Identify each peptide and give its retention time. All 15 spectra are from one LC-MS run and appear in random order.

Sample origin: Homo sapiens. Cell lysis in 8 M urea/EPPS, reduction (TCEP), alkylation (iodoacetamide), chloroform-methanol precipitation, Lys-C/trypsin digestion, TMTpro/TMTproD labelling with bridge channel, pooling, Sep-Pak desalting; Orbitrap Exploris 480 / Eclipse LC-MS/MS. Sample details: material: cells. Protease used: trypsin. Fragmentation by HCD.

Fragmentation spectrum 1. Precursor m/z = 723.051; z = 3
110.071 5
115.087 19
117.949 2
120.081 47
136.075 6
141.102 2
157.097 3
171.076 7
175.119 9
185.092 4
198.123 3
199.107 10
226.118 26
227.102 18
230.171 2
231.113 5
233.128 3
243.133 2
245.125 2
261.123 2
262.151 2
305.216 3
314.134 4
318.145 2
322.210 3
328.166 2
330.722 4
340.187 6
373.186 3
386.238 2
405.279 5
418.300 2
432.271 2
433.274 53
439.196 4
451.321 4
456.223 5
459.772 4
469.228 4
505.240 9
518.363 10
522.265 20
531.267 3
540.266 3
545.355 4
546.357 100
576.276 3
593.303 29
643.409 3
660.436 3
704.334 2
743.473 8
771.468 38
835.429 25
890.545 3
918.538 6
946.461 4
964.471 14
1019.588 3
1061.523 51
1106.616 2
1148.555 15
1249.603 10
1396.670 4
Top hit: [+304.2071]-QLPQFTSPELEAPYSR
ID confidence: high
Fragment ions:
mz,ion
175.119,y1
262.151,y2
522.265,y4
593.303,y5
835.429,y7
964.471,y8
1061.523,y9
531.267,y9++
1148.555,y10
1249.603,y11
1396.670,y12
433.274,b1
546.357,b2
643.409,b3
771.468,b4
918.538,b5
1019.588,b6
1106.616,b7
245.125,y2-NH3
505.240,y4-NH3
576.276,y5-NH3
704.334,y6-H2O
946.461,y8-H2O
405.279,a1
518.363,a2
743.473,a4
890.545,a5
157.097,SP-CO internal
185.092,SP internal
198.123,PQ-CO internal
199.107,PE-CO internal
226.118,PQ internal
227.102,PE internal
233.128,PY-CO internal
243.133,EL internal
261.123,PY internal
314.134,SPE internal
340.187,PEL internal
373.186,PQF internal
469.228,PELE internal
540.266,PELEA internal
120.081,immonium F
136.075,immonium Y
305.216,intact tag
Recorded at 67.4 min

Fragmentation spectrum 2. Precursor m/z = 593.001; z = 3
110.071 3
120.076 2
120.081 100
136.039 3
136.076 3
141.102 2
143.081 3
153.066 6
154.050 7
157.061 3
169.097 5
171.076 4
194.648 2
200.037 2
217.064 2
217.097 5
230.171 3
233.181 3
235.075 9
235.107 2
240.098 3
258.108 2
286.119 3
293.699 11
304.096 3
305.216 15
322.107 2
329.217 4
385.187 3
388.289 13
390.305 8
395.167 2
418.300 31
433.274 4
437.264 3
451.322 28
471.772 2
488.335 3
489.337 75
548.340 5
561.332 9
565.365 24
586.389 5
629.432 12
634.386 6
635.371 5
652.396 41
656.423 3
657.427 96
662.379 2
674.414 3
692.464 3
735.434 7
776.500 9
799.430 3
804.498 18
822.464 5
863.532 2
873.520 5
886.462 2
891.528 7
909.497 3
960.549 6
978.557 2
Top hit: [+304.2071]-IAPAFSSM[+15.9949]SNK[+304.2071]
ID confidence: high
Fragment ions:
mz,ion
451.322,y1
565.365,y2
652.396,y3
799.430,y4
886.462,y5
418.300,b1
489.337,b2
586.389,b3
657.427,b4
804.498,b5
891.528,b6
978.557,b7
548.340,y2-NH3
634.386,y3-H2O
635.371,y3-NH3
735.434,y4-CH4SO
822.464,y5-CH4SO
909.497,y6-CH4SO
873.520,b6-H2O
960.549,b7-H2O
390.305,a1
629.432,a4
776.500,a5
863.532,a6
141.102,AP-CO internal
169.097,AP internal
217.064,SM[+15.9949]-H2O internal
217.097,FS-H2O internal
235.075,SM[+15.9949] internal
235.107,FS internal
304.096,SSM[+15.9949]-H2O internal
322.107,SSM[+15.9949] internal
120.081,immonium F
305.216,intact tag
Recorded at 41.2 min

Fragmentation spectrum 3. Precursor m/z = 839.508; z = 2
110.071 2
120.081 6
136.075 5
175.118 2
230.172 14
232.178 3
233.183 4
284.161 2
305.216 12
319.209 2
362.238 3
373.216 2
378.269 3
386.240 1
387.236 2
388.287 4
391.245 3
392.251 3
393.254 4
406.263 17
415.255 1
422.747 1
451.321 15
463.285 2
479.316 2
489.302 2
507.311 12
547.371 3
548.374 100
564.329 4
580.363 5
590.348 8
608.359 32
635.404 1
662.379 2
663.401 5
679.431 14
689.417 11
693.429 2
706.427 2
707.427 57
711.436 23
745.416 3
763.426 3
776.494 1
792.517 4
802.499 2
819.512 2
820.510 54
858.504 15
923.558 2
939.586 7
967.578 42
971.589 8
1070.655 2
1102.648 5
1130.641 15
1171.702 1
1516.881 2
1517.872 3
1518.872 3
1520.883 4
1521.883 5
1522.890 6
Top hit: [+304.2071]-TTTVIFYPK[+304.2071]
ID confidence: high
Fragment ions:
mz,ion
451.321,y1
548.374,y2
711.436,y3
858.504,y4
971.589,y5
1070.655,y6
1171.702,y7
406.263,b1
507.311,b2
608.359,b3
707.427,b4
820.510,b5
967.578,b6
1130.641,b7
693.429,y3-H2O
489.302,b2-H2O
590.348,b3-H2O
689.417,b4-H2O
802.499,b5-H2O
378.269,a1
479.316,a2
580.363,a3
679.431,a4
792.517,a5
939.586,a6
1102.648,a7
415.255,TTVI internal
120.081,immonium F
136.075,immonium Y
305.216,intact tag
Recorded at 61.6 min

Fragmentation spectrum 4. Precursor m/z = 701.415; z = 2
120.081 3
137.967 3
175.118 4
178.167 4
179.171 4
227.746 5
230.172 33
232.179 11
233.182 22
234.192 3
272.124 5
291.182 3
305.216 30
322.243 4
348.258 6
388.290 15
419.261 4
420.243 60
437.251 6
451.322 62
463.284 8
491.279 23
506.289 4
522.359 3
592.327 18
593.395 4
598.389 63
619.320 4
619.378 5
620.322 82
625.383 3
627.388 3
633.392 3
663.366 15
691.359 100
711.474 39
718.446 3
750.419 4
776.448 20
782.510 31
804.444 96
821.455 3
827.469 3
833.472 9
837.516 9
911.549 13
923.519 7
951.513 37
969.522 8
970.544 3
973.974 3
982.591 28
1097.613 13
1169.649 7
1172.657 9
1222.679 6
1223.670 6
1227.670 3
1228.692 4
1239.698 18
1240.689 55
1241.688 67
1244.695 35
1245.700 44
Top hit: [+304.2071]-DAEALFK[+304.2071]
ID confidence: high
Fragment ions:
mz,ion
451.322,y1
598.389,y2
711.474,y3
782.510,y4
911.549,y5
982.591,y6
420.243,b1
491.279,b2
620.322,b3
691.359,b4
804.444,b5
951.513,b6
463.284,a2
592.327,a3
663.366,a4
776.448,a5
923.519,a6
272.124,AEA internal
120.081,immonium F
305.216,intact tag
Recorded at 51.1 min

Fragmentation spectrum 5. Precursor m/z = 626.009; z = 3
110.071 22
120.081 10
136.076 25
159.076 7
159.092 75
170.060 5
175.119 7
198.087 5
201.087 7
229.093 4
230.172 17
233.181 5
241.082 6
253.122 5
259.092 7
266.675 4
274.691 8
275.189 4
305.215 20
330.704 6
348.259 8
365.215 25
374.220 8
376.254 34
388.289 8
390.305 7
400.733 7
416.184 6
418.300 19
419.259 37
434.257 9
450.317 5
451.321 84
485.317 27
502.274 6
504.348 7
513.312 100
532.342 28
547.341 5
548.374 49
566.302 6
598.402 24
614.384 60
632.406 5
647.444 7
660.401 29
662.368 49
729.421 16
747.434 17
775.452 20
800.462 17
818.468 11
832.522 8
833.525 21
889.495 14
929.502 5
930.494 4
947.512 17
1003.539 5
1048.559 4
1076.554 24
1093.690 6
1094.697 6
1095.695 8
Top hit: [+304.2071]-NLQSAEEWYK[+304.2071]
ID confidence: high
Fragment ions:
mz,ion
451.321,y1
614.384,y2
800.462,y3
400.733,y3++
929.502,y4
419.259,b1
532.342,b2
660.401,b3
747.434,b4
818.468,b5
947.512,b6
1076.554,b7
729.421,b4-H2O
930.494,b6-NH3
504.348,a2
632.406,a3
1048.559,a7
159.076,SA internal
201.087,AE internal
241.082,EE-H2O internal
259.092,EE internal
136.076,immonium Y
159.092,immonium W
305.215,intact tag
Recorded at 53.1 min

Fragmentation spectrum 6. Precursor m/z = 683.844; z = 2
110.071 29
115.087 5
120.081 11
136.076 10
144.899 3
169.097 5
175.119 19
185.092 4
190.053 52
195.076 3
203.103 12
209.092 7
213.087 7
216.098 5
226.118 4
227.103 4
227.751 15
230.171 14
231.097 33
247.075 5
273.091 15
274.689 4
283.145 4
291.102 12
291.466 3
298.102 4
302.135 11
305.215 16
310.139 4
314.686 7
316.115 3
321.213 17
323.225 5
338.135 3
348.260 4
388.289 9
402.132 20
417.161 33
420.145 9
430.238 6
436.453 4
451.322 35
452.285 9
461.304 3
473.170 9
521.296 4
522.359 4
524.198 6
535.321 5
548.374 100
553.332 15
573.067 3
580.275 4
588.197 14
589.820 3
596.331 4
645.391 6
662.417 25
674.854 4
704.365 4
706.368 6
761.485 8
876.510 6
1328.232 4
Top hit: [+42.0106]-M[+15.9949]TEADVNPK[+304.2071]
ID confidence: high
Fragment ions:
mz,ion
451.322,y1
548.374,y2
662.417,y3
761.485,y4
876.510,y5
190.053,b1
291.102,b2
420.145,b3
645.391,y3-NH3
227.103,b2-CH4SO
273.091,b2-H2O
402.132,b3-H2O
473.170,b4-H2O
588.197,b5-H2O
203.103,TE-CO internal
213.087,TE-H2O internal
231.097,TE internal
298.102,EAD-H2O internal
302.135,TEA internal
316.115,EAD internal
417.161,TEAD internal
305.215,intact tag
Recorded at 32.2 min

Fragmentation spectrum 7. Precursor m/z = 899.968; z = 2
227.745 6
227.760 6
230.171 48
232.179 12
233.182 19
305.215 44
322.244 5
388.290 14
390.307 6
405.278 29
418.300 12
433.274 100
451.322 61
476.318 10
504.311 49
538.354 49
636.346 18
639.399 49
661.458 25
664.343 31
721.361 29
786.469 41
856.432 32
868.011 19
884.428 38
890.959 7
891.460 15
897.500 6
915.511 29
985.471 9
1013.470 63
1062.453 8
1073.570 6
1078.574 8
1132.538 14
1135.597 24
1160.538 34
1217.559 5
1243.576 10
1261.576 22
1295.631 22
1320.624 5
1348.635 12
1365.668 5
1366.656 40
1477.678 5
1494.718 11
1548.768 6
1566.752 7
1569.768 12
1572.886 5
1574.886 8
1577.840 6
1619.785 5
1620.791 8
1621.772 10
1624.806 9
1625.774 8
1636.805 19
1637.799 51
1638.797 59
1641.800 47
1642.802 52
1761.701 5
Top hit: [+304.2071]-QAC[+57.0215]GYEFTSK[+304.2071]
ID confidence: high
Fragment ions:
mz,ion
451.322,y1
538.354,y2
639.399,y3
786.469,y4
915.511,y5
1078.574,y6
1135.597,y7
1295.631,y8
1366.656,y9
433.274,b1
504.311,b2
664.343,b3
721.361,b4
884.428,b5
1013.470,b6
1160.538,b7
1261.576,b8
897.500,y5-H2O
1243.576,b8-H2O
405.278,a1
476.318,a2
636.346,a3
856.432,a5
985.471,a6
1132.538,a7
890.959,prec-H2O++
891.460,prec-NH3++
305.215,intact tag
Recorded at 31.6 min

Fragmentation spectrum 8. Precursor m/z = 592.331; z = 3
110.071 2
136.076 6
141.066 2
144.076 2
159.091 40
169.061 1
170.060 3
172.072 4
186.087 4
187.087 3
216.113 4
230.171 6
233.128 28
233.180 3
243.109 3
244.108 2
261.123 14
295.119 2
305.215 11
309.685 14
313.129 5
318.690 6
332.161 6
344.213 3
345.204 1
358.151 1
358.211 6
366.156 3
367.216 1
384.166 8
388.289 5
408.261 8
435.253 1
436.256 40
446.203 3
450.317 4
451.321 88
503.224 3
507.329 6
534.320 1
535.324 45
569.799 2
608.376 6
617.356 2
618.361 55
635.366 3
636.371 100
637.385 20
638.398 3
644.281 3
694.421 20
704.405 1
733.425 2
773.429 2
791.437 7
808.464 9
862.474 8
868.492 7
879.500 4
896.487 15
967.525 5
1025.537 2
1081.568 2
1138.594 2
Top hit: [+304.2071]-MVTPYANGWK[+304.2071]
ID confidence: high
Fragment ions:
mz,ion
451.321,y1
694.421,y3
808.464,y4
879.500,y5
436.256,b1
535.324,b2
636.371,b3
733.425,b4
896.487,b5
967.525,b6
1081.568,b7
1138.594,b8
791.437,y4-NH3
862.474,y5-NH3
1025.537,y6-NH3
618.361,b3-H2O
408.261,a1
507.329,a2
608.376,a3
868.492,a5
144.076,NG-CO internal
172.072,NG internal
186.087,AN internal
216.113,GW-CO internal
233.128,PY-CO internal
243.109,ANG internal
244.108,GW internal
261.123,PY internal
332.161,PYA internal
358.151,NGW internal
446.203,PYAN internal
503.224,PYANG internal
136.076,immonium Y
159.091,immonium W
305.215,intact tag
Recorded at 58.0 min

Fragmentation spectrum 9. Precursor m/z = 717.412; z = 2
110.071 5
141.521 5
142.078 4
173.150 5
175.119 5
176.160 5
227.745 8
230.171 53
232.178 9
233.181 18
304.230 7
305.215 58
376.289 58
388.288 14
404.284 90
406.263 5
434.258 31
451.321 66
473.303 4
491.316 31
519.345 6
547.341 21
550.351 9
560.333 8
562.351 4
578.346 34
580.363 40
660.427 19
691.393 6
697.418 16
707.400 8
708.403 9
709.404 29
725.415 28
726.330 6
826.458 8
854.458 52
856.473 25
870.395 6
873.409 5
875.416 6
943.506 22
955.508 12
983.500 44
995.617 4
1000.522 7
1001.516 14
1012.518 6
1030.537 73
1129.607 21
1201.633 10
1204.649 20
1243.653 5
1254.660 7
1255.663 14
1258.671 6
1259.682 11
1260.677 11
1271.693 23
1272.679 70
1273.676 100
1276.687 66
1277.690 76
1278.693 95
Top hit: [+304.2071]-VSSFEEK[+304.2071]
ID confidence: high
Fragment ions:
mz,ion
451.321,y1
580.363,y2
709.404,y3
856.473,y4
943.506,y5
1030.537,y6
404.284,b1
491.316,b2
578.346,b3
725.415,b4
854.458,b5
983.500,b6
562.351,y2-H2O
691.393,y3-H2O
1012.518,y6-H2O
473.303,b2-H2O
560.333,b3-H2O
707.400,b4-H2O
376.289,a1
550.351,a3
697.418,a4
826.458,a5
955.508,a6
708.403,prec-H2O++
305.215,intact tag
Recorded at 32.8 min

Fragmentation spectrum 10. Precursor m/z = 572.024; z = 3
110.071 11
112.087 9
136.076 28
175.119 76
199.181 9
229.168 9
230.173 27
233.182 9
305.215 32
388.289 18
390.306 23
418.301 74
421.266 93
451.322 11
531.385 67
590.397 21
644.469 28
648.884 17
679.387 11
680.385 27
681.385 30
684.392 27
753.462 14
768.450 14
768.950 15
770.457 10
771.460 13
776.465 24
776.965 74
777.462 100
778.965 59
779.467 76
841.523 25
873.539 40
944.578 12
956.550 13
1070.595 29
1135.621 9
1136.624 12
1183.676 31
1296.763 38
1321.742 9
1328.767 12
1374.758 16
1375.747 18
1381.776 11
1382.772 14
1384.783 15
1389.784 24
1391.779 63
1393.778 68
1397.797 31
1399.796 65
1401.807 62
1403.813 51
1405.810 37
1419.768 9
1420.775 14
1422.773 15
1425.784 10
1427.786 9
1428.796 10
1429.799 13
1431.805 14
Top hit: [+304.2071]-ILINDAYK[+304.2071]R
ID confidence: high
Fragment ions:
mz,ion
175.119,y1
841.523,y4
421.266,y4++
956.550,y5
1070.595,y6
1183.676,y7
1296.763,y8
648.884,y8++
418.301,b1
531.385,b2
644.469,b3
873.539,b5
944.578,b6
590.397,y2-NH3
753.462,y3-NH3
390.306,a1
112.087,immonium R-NH3
136.076,immonium Y
305.215,intact tag
Recorded at 43.2 min

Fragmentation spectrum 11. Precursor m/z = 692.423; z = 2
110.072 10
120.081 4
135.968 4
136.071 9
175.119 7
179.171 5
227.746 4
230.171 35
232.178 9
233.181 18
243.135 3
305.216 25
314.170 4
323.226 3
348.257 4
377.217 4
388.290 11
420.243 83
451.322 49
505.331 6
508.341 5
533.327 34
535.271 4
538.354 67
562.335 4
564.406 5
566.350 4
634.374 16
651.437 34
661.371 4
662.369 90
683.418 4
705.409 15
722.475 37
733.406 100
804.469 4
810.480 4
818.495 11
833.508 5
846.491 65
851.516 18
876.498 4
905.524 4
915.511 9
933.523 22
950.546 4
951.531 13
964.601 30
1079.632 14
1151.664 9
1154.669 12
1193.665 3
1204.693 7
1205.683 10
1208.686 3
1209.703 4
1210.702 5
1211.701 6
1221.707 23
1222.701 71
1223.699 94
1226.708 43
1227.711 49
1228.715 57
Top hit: [+304.2071]-DLEALSK[+304.2071]
ID confidence: high
Fragment ions:
mz,ion
451.322,y1
538.354,y2
651.437,y3
722.475,y4
851.516,y5
964.601,y6
420.243,b1
533.327,b2
662.369,b3
733.406,b4
846.491,b5
933.523,b6
833.508,y5-H2O
915.511,b6-H2O
505.331,a2
634.374,a3
705.409,a4
818.495,a5
905.524,a6
683.418,prec-H2O++
243.135,LE internal
314.170,LEA internal
305.216,intact tag
Recorded at 42.9 min

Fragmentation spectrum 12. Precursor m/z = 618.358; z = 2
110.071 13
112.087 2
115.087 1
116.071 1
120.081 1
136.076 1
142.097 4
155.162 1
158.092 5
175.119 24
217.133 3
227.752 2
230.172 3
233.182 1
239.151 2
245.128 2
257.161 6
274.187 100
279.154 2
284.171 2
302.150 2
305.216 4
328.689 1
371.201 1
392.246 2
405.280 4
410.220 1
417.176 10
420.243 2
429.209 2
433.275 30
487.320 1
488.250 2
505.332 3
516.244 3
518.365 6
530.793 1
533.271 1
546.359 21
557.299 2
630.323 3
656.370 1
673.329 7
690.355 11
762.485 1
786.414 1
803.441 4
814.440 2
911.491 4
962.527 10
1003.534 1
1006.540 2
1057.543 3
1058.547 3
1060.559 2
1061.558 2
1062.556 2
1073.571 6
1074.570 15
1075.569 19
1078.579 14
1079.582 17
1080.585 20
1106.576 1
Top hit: [+304.2071]-QIPFGDVR
ID confidence: high
Fragment ions:
mz,ion
175.119,y1
274.187,y2
690.355,y6
803.441,y7
433.275,b1
546.359,b2
962.527,b6
158.092,y1-NH3
257.161,y2-NH3
371.201,y3-H2O
429.209,y4-NH3
673.329,y6-NH3
786.414,y7-NH3
405.280,a1
518.365,a2
217.133,PF-CO internal
245.128,PF internal
302.150,PFG internal
417.176,PFGD internal
516.244,PFGDV internal
112.087,immonium R-NH3
120.081,immonium F
305.216,intact tag
Recorded at 43.0 min

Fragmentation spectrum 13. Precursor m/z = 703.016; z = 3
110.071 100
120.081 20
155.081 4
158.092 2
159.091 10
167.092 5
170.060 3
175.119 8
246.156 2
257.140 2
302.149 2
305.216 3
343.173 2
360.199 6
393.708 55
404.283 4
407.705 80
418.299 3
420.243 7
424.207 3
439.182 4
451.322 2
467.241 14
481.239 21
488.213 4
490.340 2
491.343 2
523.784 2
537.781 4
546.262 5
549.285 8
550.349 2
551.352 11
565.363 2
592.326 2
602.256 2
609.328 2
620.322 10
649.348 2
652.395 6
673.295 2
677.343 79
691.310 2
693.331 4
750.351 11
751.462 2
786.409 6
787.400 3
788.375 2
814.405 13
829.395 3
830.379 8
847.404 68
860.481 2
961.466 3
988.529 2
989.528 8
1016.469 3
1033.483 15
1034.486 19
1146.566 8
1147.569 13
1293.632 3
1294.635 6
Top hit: [+304.2071]-DEAGHFLWPGFGENAR
ID confidence: high
Fragment ions:
mz,ion
175.119,y1
246.156,y2
360.199,y3
546.262,y5
693.331,y6
750.351,y7
847.404,y8
424.207,y8++
1033.483,y9
1146.566,y10
1293.632,y11
420.243,b1
549.285,b2
620.322,b3
677.343,b4
814.405,b5
407.705,b5++
961.466,b6
481.239,b6++
537.781,b7++
158.092,y1-NH3
343.173,y3-NH3
829.395,y8-H2O
830.379,y8-NH3
1016.469,y9-NH3
592.326,a3
649.348,a4
786.409,a5
155.081,PG internal
302.149,PGF internal
488.213,PGFGE internal
602.256,PGFGEN internal
110.071,immonium H
120.081,immonium F
159.091,immonium W
305.216,intact tag
1034.486,y9 iso1
Recorded at 64.8 min

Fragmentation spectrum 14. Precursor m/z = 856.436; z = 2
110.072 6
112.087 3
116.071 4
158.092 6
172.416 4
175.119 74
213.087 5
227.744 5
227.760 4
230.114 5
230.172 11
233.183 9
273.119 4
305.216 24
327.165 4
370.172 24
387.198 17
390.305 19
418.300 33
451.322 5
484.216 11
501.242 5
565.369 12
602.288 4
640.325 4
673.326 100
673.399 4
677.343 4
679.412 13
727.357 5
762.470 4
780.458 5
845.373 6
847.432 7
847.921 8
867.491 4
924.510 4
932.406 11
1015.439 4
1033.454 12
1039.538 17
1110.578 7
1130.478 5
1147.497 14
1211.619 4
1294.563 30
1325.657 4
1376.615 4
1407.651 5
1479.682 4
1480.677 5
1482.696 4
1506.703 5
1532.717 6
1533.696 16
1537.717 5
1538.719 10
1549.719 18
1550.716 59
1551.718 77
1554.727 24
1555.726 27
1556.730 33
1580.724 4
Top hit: [+304.2071]-LFNTSGDATNPDR
ID confidence: high
Fragment ions:
mz,ion
175.119,y1
387.198,y3
501.242,y4
602.288,y5
673.326,y6
845.373,y8
932.406,y9
1033.454,y10
1147.497,y11
1294.563,y12
418.300,b1
565.369,b2
679.412,b3
780.458,b4
867.491,b5
924.510,b6
1039.538,b7
1110.578,b8
1211.619,b9
1325.657,b10
158.092,y1-NH3
273.119,y2-NH3
370.172,y3-NH3
484.216,y4-NH3
1015.439,y10-H2O
1130.478,y11-NH3
390.305,a1
847.432,prec-H2O++
847.921,prec-NH3++
213.087,PD internal
112.087,immonium R-NH3
305.216,intact tag
Recorded at 33.7 min

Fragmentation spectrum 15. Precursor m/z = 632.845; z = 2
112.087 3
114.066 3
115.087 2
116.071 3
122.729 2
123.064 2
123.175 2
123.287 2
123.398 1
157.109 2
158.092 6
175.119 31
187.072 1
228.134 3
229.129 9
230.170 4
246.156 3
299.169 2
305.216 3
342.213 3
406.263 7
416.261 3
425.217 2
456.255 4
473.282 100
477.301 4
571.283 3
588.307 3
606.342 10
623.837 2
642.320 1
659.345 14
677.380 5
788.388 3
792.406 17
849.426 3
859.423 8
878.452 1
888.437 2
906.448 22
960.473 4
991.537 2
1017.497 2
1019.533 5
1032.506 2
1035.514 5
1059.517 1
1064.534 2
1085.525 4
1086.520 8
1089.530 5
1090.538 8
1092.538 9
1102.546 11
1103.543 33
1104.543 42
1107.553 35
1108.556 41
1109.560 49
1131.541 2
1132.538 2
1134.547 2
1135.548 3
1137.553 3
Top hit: [+304.2071]-TAEADGGLAR
ID confidence: high
Fragment ions:
mz,ion
175.119,y1
246.156,y2
416.261,y4
473.282,y5
588.307,y6
659.345,y7
788.388,y8
859.423,y9
406.263,b1
477.301,b2
606.342,b3
677.380,b4
792.406,b5
849.426,b6
906.448,b7
1019.533,b8
157.109,y1-H2O
158.092,y1-NH3
229.129,y2-NH3
342.213,y3-NH3
456.255,y5-NH3
571.283,y6-NH3
642.320,y7-NH3
888.437,b7-H2O
878.452,a7
991.537,a8
623.837,prec-H2O++
187.072,AD internal
228.134,GGL internal
299.169,GGLA internal
112.087,immonium R-NH3
305.216,intact tag
Recorded at 13.7 min